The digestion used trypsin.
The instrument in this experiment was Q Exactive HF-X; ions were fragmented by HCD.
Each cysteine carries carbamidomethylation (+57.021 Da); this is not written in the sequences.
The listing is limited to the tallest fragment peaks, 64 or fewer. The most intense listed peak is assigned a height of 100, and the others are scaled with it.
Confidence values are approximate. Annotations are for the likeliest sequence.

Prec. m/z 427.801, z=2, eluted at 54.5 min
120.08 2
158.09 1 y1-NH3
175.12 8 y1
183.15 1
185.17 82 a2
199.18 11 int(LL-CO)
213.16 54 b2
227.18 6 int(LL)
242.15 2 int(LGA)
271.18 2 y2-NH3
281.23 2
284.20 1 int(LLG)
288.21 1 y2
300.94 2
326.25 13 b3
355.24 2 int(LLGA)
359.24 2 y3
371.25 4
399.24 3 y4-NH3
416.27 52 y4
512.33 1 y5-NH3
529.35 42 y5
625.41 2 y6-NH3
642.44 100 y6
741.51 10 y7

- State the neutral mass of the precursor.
  That works out to 853.587 Da: (m/z − 1.00728) × 2.

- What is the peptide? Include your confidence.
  {"LVLLGALR": 0.99}

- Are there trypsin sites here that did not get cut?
  There are none.

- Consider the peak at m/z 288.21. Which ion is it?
  That peak, m/z 288.21, is y2: the last 2 residues (LR), charge 1+.

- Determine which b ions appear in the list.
  b2 and b3.

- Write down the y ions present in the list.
  y1, y2, y3, y4, y5, y6 and y7.